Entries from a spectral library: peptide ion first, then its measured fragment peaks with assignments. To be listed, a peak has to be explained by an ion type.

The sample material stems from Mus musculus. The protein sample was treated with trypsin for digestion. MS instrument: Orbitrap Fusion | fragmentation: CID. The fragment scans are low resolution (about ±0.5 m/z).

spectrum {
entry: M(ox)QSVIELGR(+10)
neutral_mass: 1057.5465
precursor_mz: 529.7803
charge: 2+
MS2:
259.1[12] (b_2-NH3)
276.2[23] (b_2)
462.3[22] (b_4)
484.4[27] (y_4)
520.6[100] (p-H2O++)
597.5[56] (y_5)
696.3[11] (y_6)
783.6[71] (y_7)
}
Reliability: confident

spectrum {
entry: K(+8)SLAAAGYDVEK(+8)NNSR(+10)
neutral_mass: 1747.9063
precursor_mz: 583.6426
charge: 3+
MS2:
548.3[25] (b_11-H2O++)
572.0[26] (y_9++)
577.8[31] (p-H2O+++)
706.8[20] (y_13++)
739.1[28] (b_14++)
763.5[20] (y_14++)
807.0[100] (y_15++)
}
Reliability: confident

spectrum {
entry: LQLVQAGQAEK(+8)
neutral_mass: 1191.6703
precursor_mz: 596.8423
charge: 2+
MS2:
242.2[24] (b_2)
355.3[23] (y_3 or b_3)
454.3[10] (b_4)
540.4[21] (y_5)
588.0[76] (p-H2O++)
611.4[17] (y_6)
653.4[7] (b_6)
722.5[6] (y_7-NH3)
739.5[57] (y_7)
740.3[11] (y_7 isotope)
838.4[47] (y_8)
839.5[7] (y_8 isotope)
909.7[5] (b_9)
951.6[100] (y_9)
952.5[33] (y_9 isotope)
1038.6[11] (b_10)
1039.7[5] (b_10 isotope)
}
Reliability: confident

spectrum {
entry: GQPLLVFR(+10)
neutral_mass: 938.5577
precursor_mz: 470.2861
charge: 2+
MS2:
186.1[12] (b_2)
332.4[4] (y_2)
377.8[38] (y_6++)
431.4[4] (y_3)
509.4[5] (b_5)
738.4[2] (b_7-NH3)
754.5[100] (y_6)
}
Reliability: fairly confident